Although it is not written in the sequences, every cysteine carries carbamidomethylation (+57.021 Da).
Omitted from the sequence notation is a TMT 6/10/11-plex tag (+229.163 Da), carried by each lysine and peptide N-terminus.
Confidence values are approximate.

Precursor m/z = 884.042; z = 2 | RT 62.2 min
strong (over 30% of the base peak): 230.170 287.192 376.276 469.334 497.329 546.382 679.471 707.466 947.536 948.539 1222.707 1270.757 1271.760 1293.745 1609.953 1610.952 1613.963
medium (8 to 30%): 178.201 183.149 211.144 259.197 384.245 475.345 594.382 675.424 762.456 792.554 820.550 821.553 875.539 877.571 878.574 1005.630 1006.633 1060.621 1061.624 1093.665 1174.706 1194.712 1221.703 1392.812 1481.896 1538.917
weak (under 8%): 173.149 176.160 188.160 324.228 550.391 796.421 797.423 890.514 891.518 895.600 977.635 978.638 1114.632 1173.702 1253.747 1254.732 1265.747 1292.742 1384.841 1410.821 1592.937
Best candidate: GPLPLLGQSEAVK (0.99)
PTMs: only the fixed ones | Molecular formula: C75[13C]8H141N17[15N]2O22 | Matched intensity: 63% | Bond coverage: 12 of 12 | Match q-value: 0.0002 | Taxon: Mus musculus | Order taken from the database: none
Ion assignments: 376.276 is y1, 475.345 is y2, 546.382 is y3, 675.424 is y4, 762.456 is y5, 890.514 is y6, 947.536 is y7, 1060.621 is y8, 1173.702 is y9, 1270.757 is y10, 287.192 is b1, 384.245 is b2, 497.329 is b3, 594.382 is b4, 707.466 is b5, 820.550 is b6, 877.571 is b7, 1005.630 is b8, 1221.703 is b10, 1292.742 is b11, 259.197 is a1, 469.334 is a3, 679.471 is a5, 792.554 is a6, 977.635 is a8, 183.149 is internal-PL-CO, 211.144 is internal-PL, 324.228 is internal-LPL, 230.170 is intact tag, 821.553 is b6 13C, 948.539 is y7 13C

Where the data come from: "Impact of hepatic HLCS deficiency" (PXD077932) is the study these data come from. Sample origin: Mus musculus. The sample: run type: fraction series; material: liver; genotype: Hlcs floxed; time: 24 h fasted; tmt mix: eGFP-injected control and iCre-injected Hlcs liver knockout; fraction: 11. Cleaved with trypsin. The fragmentation method was HCD, and the measurements were made on Orbitrap Fusion Lumos.